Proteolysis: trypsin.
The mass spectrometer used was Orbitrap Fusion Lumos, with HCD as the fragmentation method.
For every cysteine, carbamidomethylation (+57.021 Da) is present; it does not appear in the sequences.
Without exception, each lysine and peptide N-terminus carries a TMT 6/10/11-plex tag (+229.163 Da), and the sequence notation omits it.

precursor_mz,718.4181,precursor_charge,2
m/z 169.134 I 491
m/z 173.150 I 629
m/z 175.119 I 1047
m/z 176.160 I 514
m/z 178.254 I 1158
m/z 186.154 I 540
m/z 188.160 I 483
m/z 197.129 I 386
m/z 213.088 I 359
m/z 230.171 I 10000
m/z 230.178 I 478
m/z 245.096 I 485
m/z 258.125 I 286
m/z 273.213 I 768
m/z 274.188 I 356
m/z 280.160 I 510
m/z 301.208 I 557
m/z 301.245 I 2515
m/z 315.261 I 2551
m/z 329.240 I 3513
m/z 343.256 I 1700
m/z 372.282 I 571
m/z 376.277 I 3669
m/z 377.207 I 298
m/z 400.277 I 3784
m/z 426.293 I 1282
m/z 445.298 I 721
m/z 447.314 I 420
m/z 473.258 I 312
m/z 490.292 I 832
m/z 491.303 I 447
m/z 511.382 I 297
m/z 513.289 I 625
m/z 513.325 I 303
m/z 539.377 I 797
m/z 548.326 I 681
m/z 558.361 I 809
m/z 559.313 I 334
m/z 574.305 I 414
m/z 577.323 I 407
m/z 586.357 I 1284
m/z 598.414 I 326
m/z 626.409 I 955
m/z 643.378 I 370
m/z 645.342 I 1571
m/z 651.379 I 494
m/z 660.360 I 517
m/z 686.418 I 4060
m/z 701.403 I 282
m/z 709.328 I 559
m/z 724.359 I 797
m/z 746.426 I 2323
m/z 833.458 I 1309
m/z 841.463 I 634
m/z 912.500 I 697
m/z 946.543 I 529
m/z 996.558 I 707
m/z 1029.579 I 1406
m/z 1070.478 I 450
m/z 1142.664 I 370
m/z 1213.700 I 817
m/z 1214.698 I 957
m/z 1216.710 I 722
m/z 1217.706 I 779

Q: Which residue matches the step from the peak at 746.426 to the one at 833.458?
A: The gap comes to 87.032. The residue that fits is serine (S), residue mass 87.032.

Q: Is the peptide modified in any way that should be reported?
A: Yes, modified as follows: oxidation on M2.

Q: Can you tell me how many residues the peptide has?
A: Length: 9 residues.

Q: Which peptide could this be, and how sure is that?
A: {"IM[Oxidation]LSPTGDK": 0.99}

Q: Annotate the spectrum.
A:
230.171	cleaved tag
315.261	a(1)
343.256	b(1)
376.277	y(1)
426.293	b(2)-CH4SO
490.292	b(2)
491.303	y(2)
539.377	b(3)-CH4SO
548.326	y(3)
626.409	b(4)-CH4SO
686.418	prec-CH4SO^2+
746.426	y(5)
833.458	y(6)
946.543	y(7)
996.558	b(8)-CH4SO
1029.579	y(8)-CH4SO

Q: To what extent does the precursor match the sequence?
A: Calculation gives m/z 718.4152, hence an error of +4.1 ppm.